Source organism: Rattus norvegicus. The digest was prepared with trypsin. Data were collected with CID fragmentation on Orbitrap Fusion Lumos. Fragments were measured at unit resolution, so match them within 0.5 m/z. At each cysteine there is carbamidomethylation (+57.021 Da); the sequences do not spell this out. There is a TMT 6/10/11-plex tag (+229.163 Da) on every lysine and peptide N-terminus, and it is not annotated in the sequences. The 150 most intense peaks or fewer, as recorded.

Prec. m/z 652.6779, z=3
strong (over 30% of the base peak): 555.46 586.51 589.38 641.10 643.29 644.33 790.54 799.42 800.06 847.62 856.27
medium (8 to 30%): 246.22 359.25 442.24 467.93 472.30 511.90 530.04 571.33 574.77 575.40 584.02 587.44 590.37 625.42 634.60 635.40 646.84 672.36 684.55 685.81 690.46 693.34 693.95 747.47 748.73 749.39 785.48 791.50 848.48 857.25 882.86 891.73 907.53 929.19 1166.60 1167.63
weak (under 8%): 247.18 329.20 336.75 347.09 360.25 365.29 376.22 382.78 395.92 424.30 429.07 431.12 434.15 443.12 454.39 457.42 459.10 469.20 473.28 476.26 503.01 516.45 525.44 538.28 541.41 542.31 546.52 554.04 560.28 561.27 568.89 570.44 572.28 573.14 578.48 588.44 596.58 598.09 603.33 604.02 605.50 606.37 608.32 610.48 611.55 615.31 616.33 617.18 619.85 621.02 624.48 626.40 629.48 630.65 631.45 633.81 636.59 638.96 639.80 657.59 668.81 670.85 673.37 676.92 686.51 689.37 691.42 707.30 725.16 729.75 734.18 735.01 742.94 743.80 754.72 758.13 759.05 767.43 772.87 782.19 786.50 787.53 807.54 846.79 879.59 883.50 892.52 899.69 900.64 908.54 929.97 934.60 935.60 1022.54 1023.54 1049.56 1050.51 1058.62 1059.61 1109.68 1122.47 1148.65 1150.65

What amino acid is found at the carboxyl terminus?
R = arginine.

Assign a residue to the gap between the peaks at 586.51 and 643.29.
Gap of 56.78 observed, consistent with residue mass 57.02 for glycine (G).

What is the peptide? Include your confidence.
{"VFITGCDSGFGNLLAR": "99%"}

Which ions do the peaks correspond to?
643.29 = y6; 856.27 = b14^2+; 586.51 = y5; 799.42 = b13^2+; 847.62 = y8; 790.54 = y7; 644.33 = y6 13C; 555.46 = b8^2+; 589.38 = b3; 246.22 = y2; 891.73 = b15^2+; 574.77 = b9-18^2+; 690.46 = b4; 791.50 = y7 13C; 672.36 = b4-18; 359.25 = y3; 646.84 = precursor-18^3+; 1166.60 = b9; 848.48 = y8 13C; 472.30 = y4; 467.93 = y9^2+; 590.37 = b3 13C; 1167.63 = b9 13C; 907.53 = b6; 747.47 = b5; 685.81 = b11^2+; 684.55 = y13^2+; 587.44 = y5 13C; 584.02 = b9^2+; 511.90 = b7^2+; 934.60 = y9; 673.37 = b4-18 13C; 1022.54 = b7; 476.26 = b2; 1049.56 = y10; 691.42 = b4 13C; 473.28 = y4 13C; 935.60 = y9 13C; 908.54 = b6 13C; 1023.54 = b7 13C; 360.25 = y3 13C; 329.20 = b1; 1050.51 = y10 13C

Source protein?
17-beta-hydroxysteroid dehydrogenase type 6 (Hsd17b6, O54753), residues 32 to 47 (shared; other genes: 8).